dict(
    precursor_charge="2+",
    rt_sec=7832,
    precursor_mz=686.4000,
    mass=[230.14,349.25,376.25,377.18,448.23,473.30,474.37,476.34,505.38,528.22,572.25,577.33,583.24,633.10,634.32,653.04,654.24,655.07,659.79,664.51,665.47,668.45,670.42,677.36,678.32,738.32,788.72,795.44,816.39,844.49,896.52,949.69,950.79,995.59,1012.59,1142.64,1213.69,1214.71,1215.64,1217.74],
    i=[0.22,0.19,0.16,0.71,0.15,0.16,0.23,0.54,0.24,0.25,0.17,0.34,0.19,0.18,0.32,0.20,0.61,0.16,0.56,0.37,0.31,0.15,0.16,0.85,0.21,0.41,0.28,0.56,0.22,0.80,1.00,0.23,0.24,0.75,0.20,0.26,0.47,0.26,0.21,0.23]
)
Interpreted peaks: y5 528.22 | y7 738.32 | y8 795.44 | y9 896.52 | y10 995.59 | b1 377.18 | b2 476.34 | b3 577.33 | b4 634.32 | b6 844.49 | b8 1012.59 | a1 349.25 | a2 448.23 | parent-18^2 677.36
Possible sequences:
1) (tmt)-FVTGPLPAQGR, probability 0.99
Calculated monoisotopic mass: 1370.7873 Da | Error: -1.4 ppm | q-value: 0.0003 | Protein: RCG54768, isoform CRA_b (rCG_54768, A6IJ79) | Location: 17-27 | Measured neutral mass: 1370.785 Da

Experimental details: The specimen is from Rattus norvegicus. The sample: strain: Han Wistar (RjHan:WI); time: 12 weeks on diet; diet: CDAA and CSAA animals mixed in one TMT plex. Proteins were proteolysed with trypsin. Spectra from Orbitrap Fusion Lumos, fragmentation method CID. Low-resolution MS/MS; allow 0.5 m/z on fragment masses.